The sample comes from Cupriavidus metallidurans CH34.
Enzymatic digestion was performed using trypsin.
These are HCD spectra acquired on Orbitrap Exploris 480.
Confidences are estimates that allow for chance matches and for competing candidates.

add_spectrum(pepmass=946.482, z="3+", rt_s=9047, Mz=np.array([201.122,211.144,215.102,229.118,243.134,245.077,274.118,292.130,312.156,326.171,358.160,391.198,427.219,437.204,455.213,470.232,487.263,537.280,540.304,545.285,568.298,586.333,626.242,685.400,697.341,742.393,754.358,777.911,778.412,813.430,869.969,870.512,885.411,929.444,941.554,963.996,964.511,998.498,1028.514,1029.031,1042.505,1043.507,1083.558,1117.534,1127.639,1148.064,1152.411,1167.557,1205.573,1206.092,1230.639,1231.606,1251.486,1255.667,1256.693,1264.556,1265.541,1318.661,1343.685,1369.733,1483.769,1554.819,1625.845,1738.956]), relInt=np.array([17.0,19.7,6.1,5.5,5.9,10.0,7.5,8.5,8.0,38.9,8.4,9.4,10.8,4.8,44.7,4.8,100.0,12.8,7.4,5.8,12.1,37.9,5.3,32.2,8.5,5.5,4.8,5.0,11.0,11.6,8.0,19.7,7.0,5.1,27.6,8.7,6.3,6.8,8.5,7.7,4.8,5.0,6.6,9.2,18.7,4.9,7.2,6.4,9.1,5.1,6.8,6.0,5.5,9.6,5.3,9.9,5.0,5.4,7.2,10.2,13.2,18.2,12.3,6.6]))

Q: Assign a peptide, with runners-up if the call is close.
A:
1. DVPLDEIEGMLAANNQWAK(cam)VVPNTR (0.90)

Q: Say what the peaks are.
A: 201.12 [int LD-CO] | 211.14 [int PL] | 215.10 [b2+] | 229.12 [int LD] | 243.13 [int EI] | 245.08 [int DE] | 312.16 [b3+] | 326.17 [int PLD] | 358.16 [int LDE] | 455.21 [int PLDE] | 470.23 [y4-NH3+] | 487.26 [y4+] | 568.30 [int PLDEI] | 586.33 [y5+] | 685.40 [y6+] | 697.34 [int PLDEIE] | 742.39 [y12++] | 777.91 [y13++] | 813.43 [y14++] | 869.97 [y15++] | 870.51 [y7+] | 941.55 [y8+] | 964.00 [y17++] | 1028.51 [y18++] | 1117.53 [b20-H2O++] | 1127.64 [y9+] | 1167.56 [b21-NH3++] | 1369.73 [y11+] | 1483.77 [y12+] | 1554.82 [y13+] | 1625.85 [y14+] | 1738.96 [y15+]

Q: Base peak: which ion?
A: mz=487.263; ion=y4+; description=the last 4 residues (PNTR), charge 1+